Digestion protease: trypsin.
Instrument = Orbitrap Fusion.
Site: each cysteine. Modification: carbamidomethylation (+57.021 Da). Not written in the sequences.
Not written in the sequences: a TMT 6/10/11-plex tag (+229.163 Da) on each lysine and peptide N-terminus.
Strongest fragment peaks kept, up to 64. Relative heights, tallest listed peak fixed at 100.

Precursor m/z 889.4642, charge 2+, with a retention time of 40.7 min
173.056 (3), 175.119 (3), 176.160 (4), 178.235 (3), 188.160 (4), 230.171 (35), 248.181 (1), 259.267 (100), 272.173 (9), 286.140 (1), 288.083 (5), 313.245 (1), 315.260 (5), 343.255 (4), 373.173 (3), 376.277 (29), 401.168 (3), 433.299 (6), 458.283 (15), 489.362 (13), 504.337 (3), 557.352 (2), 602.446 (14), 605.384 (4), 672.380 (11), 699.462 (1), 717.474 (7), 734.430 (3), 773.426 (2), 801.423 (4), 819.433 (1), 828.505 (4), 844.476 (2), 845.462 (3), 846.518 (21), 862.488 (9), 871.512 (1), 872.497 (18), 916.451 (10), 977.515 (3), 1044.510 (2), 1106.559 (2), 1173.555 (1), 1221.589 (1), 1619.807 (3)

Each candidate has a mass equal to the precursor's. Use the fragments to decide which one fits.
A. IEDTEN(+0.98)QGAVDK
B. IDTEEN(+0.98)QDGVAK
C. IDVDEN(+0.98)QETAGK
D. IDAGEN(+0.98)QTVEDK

C, which is IDVDEN(+0.98)QETAGK.

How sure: 99%
Peak assignments:
230.171 intact tag
315.260 a1
343.255 b1
376.277 y1
433.299 y2
458.283 b2
504.337 y3
557.352 b3
605.384 y4
672.380 b4
734.430 y5
773.426 a5
801.423 b5
844.476 y6-H2O
845.462 y6-NH3
862.488 y6
916.451 b6
977.515 y7
1044.510 b7
1106.559 y8
1173.555 b8
1221.589 y9